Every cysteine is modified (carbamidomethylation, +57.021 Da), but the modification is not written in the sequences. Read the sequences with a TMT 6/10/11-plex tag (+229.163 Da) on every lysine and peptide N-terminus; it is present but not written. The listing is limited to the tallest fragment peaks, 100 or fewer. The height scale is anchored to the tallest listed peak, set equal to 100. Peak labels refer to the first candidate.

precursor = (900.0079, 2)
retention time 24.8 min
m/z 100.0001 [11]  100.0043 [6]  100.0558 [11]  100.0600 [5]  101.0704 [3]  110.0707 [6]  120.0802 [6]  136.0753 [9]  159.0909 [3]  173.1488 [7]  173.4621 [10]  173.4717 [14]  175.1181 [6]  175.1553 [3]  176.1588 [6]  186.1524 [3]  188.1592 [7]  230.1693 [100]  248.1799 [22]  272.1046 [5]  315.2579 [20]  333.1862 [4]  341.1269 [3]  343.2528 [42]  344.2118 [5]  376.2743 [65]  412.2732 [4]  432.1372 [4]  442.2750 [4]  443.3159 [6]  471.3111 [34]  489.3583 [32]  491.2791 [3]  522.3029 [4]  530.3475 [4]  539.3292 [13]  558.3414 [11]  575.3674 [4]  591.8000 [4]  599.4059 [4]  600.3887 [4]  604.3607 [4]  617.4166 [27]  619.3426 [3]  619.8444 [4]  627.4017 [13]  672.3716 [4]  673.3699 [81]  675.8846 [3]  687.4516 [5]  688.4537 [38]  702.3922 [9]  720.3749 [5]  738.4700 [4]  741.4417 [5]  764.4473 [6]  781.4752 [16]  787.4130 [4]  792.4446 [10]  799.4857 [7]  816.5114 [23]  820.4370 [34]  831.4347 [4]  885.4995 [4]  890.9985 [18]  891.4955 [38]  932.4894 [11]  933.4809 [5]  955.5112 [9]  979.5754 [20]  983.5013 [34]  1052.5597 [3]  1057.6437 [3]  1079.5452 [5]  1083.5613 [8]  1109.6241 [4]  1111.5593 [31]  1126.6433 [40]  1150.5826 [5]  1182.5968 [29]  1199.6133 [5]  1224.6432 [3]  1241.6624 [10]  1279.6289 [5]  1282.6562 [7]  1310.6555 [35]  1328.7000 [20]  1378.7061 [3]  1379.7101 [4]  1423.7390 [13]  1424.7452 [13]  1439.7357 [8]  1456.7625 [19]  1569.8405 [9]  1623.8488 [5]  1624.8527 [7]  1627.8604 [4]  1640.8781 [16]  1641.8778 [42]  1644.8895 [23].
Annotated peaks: y1 +K = 376.2743, y2 +L = 489.3583, y3 +Q = 617.4166, y4 +A = 688.4537, y5 +Q = 816.5114, y6 +Y = 979.5754, y7 +F = 1126.6433, y8 +D = 1241.6624, y9 +S = 1328.7000, y10 +Q = 1456.7625, b1 +L = 343.2528, b2 +Q = 471.3111, b3 +S = 558.3414, b4 +D = 673.3699, b5 +F = 820.4370, b6 +Y = 983.5013, b7 +Q = 1111.5593, b8 +A = 1182.5968, b9 +Q = 1310.6555, b10 +L = 1423.7390, y3-H2O = 599.4059, y3-NH3 = 600.3887, y5-NH3 = 799.4857, y7-NH3 = 1109.6241, y8-NH3 = 1224.6432, y10-NH3 = 1439.7357, y10-NH3^2 = 720.3749, a1 = 315.2579, a2 = 443.3159, a3 = 530.3475, a5 = 792.4446, a6 = 955.5112, a7 = 1083.5613, a9 = 1282.6562, precursor-H2O^2 = 890.9985, precursor-NH3^2 = 891.4955, imm(Q) = 101.0704, imm(F) = 120.0802, imm(Y) = 136.0753, cleaved tag = 230.1693, b10 isotope = 1424.7452
Sequence: LQSDFYQAQLK
Match confidence: 99%
Other contenders: nothing close
Mods: only the fixed ones
Calculated mass: 1798.0031 Da
Precursor mass error: -1.0 ppm
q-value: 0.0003
From protein: Mitochondrial carrier protein rim2-like protein (CTHT_0011570, G0S0X4)

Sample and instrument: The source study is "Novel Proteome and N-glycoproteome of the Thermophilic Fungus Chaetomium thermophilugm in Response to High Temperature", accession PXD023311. The sample originates from Thermochaetoides thermophila. Sample conditions: strain: CGMCC 3.17990; material: mycelium; medium: CCM medium; time: 3 days growth; temperature: 30, 50 and 55 °C mixed in one TMT set; fraction: 12. Digested with trypsin. Note that the data were acquired on Q Exactive Plus with HCD fragmentation.